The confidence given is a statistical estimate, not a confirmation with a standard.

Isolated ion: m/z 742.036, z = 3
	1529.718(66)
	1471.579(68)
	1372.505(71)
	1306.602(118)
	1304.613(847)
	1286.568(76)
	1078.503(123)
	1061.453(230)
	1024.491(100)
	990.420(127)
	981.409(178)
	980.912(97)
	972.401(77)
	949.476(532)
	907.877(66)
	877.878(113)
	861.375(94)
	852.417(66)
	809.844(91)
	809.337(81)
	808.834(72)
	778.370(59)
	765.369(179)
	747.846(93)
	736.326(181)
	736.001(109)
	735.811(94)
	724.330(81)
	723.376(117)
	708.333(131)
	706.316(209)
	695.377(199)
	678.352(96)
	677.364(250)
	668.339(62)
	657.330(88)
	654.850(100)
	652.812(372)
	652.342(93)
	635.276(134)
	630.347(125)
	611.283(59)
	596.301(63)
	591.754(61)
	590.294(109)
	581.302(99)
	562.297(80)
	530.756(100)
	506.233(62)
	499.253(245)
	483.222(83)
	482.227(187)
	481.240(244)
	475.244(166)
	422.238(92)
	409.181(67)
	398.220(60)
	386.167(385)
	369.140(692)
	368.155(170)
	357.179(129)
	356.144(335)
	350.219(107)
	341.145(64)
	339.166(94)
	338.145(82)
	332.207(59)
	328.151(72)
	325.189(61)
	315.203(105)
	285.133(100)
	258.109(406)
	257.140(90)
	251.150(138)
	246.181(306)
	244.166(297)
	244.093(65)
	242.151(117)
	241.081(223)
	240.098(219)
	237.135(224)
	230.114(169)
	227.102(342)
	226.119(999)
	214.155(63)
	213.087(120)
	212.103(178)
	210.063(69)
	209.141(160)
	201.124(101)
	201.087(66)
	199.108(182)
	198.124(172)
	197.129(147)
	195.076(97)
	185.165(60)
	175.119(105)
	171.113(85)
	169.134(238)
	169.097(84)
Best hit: QEQLPVPQPEEPEAAHEAPK (prob. 0.99)
Elemental formula: C97H150N26O34
Cleavages seen: 14 of 19
Source protein: Protein KRI1 homolog (CELE_F54C9.9, Q20760)
Organism: Caenorhabditis elegans
Fragment assignments:
169.097	internal AP
169.134	internal PV-CO
197.129	internal PV
198.124	internal PQ-CO
199.108	internal PE-CO
201.087	internal EA
214.155	internal QL-CO
226.119	internal PQ
227.102	internal PE
230.114	a2
240.098	b2-H2O
241.081	b2-NH3
242.151	internal QL
244.166	y2
258.109	b2
315.203	y3
325.189	internal VPQ
338.145	internal AHE
356.144	internal PEE
368.155	b3-H2O
369.140	b3-NH3
386.167	b3
409.181	internal EAAH
422.238	internal PVPQ
475.244	y9++
481.240	b4-H2O
482.227	b4-NH3
499.253	b4
506.233	internal PEAAH
530.756	y10-H2O++
581.302	y5
596.301	b5
635.276	internal PEAAHE
652.342	y6
652.812	y12++
677.364	b6-H2O
678.352	b6-NH3
695.377	b6
708.333	y13-NH3++
723.376	y7
765.369	y14++
852.417	y8
949.476	y9
1078.503	y10
1304.613	y12
1529.718	y14

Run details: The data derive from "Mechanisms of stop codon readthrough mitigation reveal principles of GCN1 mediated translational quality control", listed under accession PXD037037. Species in the dataset: Caenorhabditis elegans and Homo sapiens. The proteins were cleaved with trypsin. Setup: Q Exactive HF, HCD.